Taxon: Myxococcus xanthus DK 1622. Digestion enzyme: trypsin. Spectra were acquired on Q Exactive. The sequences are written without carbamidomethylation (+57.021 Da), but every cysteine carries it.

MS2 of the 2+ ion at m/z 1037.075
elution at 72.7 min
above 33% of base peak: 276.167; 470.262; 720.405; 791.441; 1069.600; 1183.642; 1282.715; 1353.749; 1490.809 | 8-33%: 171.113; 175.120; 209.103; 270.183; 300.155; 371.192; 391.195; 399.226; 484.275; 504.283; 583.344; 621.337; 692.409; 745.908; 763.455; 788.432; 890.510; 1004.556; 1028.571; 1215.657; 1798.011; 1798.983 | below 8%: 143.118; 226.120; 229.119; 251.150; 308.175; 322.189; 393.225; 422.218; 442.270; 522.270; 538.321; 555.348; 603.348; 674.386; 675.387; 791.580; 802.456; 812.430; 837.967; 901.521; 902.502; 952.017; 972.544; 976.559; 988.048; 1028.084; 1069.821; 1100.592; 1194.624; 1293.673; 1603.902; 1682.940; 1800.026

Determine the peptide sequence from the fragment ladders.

For the precursor at m/z 1037.075 in charge state 2+, the neutral mass is 2072.135 Da.

From a start of water plus a proton (19.018), the y ions read from the C-terminal end:
y1 175.120: +156.102 = R
y2 276.167: +101.047 = T
y3 391.195: +115.028 = D
y4 504.283: +113.088 = L/I
y5 603.348: +99.065 = V
y6 674.386: +71.038 = A
y7 788.432: +114.046 = N
y8 901.521: +113.089 = L/I
y9 972.544: +71.023 = A
y10 1069.600: +97.056 = P
y11 1183.642: +114.042 = N
y12 1282.715: +99.073 = V
y13 1353.749: +71.034 = A
y14 1490.809: +137.060 = H
y15 1603.902: +113.093 = L/I
Gap from the last y ion to MH+: 469.24 = an unread stretch

Take a proton (1.007) as the start and read the b series from the N-terminus:
b2 171.113: +170.106 = possibly A + V, or G + L/I (order not shown)
b3 270.183: +99.070 = V
b4 399.226: +129.043 = E
b5 470.262: +71.036 = A
b6 583.344: +113.082 = L/I
b7 720.405: +137.061 = H
b8 791.441: +71.036 = A
b9 890.510: +99.069 = V
b10 1004.556: +114.046 = N

Partial sequence: [gap 170.106]VEALHAVNPALNAVLDTR. L is written for L/I.

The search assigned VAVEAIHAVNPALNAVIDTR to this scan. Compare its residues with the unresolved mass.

170.106: VA, 170.106 by calculation
Peptide mass: 2072.138 Da (calculated).

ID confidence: 0.99
Matched peaks: {"a2": 143.118, "b2": 171.113, "y1": 175.120, "internal HA": 209.103, "internal VE": 229.119, "internal IH": 251.150, "b3": 270.183, "y2": 276.167, "internal AVE": 300.155, "internal AIH": 322.189, "internal AVEA": 371.192, "y3": 391.195, "internal AIHA": 393.225, "b4": 399.226, "internal HAVN": 422.218, "a5": 442.270, "b5": 470.262, "y4": 504.283, "a6": 555.348, "b6": 583.344, "y5": 603.348, "y6": 674.386, "a7": 692.409, "b7": 720.405, "y14^2+": 745.908, "y7": 788.432, "b8": 791.441, "y15^2+": 802.456, "y16^2+": 837.967, "b9": 890.510, "y8": 901.521, "y17^2+": 902.502, "y18^2+": 952.017, "y9": 972.544, "a10": 976.559, "b10": 1004.556, "prec-H2O^2+": 1028.084, "prec-NH3^2+": 1028.571, "y10": 1069.600, "y11": 1183.642, "y12": 1282.715, "y13": 1353.749, "y14": 1490.809, "y15": 1603.902, "b17": 1682.940, "b18": 1798.011}